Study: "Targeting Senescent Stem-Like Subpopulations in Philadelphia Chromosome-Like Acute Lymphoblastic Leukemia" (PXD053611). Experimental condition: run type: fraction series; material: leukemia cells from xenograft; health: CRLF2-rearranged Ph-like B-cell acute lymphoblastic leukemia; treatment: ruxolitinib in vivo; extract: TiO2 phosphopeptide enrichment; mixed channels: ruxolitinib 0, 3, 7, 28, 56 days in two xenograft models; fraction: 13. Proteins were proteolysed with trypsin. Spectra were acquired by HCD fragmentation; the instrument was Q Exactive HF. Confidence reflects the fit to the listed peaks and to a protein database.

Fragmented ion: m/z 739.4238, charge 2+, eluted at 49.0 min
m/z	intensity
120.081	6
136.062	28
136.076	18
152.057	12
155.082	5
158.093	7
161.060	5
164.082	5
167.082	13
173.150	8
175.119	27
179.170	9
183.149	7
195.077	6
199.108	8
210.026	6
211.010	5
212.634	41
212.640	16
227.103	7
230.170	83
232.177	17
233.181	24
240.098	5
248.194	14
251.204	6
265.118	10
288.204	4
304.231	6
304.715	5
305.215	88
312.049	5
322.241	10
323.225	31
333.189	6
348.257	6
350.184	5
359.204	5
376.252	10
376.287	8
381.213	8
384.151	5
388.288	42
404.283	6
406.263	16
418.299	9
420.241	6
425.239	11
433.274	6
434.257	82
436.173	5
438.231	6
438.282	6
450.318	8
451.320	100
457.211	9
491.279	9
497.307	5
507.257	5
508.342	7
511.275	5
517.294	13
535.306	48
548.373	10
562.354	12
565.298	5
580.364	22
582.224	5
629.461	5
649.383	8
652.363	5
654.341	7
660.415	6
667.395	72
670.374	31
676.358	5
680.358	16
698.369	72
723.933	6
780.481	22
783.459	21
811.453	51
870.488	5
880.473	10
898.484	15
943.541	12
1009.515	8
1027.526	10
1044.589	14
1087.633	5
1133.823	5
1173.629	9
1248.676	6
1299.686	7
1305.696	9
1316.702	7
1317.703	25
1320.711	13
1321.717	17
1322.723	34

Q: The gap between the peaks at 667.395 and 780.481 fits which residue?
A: The gap equals 113.086 and corresponds to leucine or isoleucine (L/I), which has a residue mass of 113.084.

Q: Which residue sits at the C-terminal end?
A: Lysine, K.

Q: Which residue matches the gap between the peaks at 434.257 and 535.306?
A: The interval measures 101.049 and matches threonine (T), residue mass 101.048.

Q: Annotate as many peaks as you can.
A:
451.32  y1
580.36  y2
667.40  y3
780.48  y4
943.54  y5
1044.59  y6
434.26  b1
535.31  b2
698.37  b3
811.45  b4
898.48  b5
1027.53  b6
562.35  y2-H2O
649.38  y3-H2O
517.29  b2-H2O
680.36  b3-H2O
880.47  b5-H2O
1009.52  b6-H2O
406.26  a1
670.37  a3
783.46  a4
870.49  a5
265.12  internal TY
136.08  imm(Y)
305.22  intact tag

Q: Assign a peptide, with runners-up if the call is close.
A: [TMTpro]-ETYLSEK[TMTpro] - 99%

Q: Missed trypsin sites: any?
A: No, none.

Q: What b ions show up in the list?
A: b1, b2, b3, b4, b5 and b6.

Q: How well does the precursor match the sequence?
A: Compared with the calculated m/z (739.4233), the error amounts to +0.6 ppm.

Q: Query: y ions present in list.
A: y1, y2, y3, y4, y5 and y6.